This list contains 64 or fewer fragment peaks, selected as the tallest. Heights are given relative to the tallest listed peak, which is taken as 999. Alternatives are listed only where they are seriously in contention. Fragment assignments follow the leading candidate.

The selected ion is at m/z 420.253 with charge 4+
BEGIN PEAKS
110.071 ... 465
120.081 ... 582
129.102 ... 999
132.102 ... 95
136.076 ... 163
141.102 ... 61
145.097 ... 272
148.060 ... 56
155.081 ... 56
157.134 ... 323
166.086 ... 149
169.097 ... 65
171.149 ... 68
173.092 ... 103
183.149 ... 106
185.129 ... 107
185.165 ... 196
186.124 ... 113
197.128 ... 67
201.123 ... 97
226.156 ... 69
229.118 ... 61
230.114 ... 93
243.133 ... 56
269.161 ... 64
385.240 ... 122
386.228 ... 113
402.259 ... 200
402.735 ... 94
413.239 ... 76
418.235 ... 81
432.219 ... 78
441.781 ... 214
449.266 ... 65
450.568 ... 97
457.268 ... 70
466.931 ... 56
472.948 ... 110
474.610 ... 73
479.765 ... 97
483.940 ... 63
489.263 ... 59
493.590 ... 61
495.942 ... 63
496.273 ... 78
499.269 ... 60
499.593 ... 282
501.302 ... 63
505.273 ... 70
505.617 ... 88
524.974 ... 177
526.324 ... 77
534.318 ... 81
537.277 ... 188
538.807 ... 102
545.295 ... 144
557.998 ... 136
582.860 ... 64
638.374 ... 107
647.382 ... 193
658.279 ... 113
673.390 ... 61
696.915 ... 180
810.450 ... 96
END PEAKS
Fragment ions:
148.060 → y1 +E
545.295 → y5
673.390 → y6 +K
810.450 → y7 +H
526.324 → y9^2 +LK
582.860 → y10^2 +L
647.382 → y11^2 +E
696.915 → y12^2 +V
173.092 → b2 +TA
638.374 → y11-H2O^2
155.081 → b2-H2O
496.273 → b5-H2O
145.097 → a2
413.239 → int ALVE
110.071 → immonium H
First choice: TALVELLKHKPKATE
Estimated confidence: very high
Runners-up: none found
Elemental formula: C76H132N20O22 | Monoisotopic mass: 1676.9825 Da | From protein: Albumin (ALB, P02769) | Protein positions: 550-564 | Species: Bos taurus | Neutral mass: 1676.983 Da | Residues whose order the peaks leave open: T1-A2, L7-K8, P11-T14

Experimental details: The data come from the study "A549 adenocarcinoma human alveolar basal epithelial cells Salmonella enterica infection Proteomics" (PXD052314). The study's record names Escherichia coli and Homo sapiens. Sample conditions: strain: A549; material: cells. Keep in mind that nobody digested this sample with a protease before measuring it. Spectra from Orbitrap Exploris 480, fragmentation method HCD.